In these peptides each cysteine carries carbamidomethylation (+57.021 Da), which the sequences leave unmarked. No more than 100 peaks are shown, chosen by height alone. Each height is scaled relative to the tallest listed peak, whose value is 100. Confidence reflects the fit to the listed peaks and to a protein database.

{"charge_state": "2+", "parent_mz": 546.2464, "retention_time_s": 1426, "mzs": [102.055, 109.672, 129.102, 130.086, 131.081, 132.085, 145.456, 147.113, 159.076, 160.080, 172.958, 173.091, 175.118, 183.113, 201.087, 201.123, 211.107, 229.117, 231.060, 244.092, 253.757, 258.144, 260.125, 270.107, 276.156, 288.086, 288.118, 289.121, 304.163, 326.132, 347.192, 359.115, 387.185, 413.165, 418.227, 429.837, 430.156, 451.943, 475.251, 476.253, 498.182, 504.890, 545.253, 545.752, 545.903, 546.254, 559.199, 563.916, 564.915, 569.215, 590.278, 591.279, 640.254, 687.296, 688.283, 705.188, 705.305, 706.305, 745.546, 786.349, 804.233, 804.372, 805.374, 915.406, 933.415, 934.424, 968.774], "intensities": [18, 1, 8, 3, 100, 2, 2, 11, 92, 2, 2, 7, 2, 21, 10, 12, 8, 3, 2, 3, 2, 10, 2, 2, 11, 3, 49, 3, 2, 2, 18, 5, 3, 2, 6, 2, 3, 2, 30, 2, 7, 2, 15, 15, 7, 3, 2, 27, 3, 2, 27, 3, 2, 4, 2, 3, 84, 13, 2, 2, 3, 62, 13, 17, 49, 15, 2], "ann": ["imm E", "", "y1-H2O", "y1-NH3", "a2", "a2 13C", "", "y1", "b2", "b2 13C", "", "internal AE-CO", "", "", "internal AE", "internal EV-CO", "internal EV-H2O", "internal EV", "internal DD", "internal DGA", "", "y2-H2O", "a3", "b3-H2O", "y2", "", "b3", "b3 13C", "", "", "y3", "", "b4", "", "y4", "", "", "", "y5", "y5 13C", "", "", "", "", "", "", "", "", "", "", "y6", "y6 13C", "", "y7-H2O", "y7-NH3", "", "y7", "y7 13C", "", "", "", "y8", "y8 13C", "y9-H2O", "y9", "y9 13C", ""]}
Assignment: SAEVDDGAAEK [confident]
Theoretical neutral mass: 1090.4778 Da; Mass error: +0.4 ppm; From protein: HEAT repeat-containing protein 5A (HEATR5A, Q86XA9); Residues: 1647-1657

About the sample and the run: Sample organism: Homo sapiens. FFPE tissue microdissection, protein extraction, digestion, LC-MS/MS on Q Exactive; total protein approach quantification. The sample: material: colorectal tissue, microdissected cells (FFPE); clinical group: adenoma. Digestion of the proteins employed trypsin. The spectra were recorded with HCD fragmentation.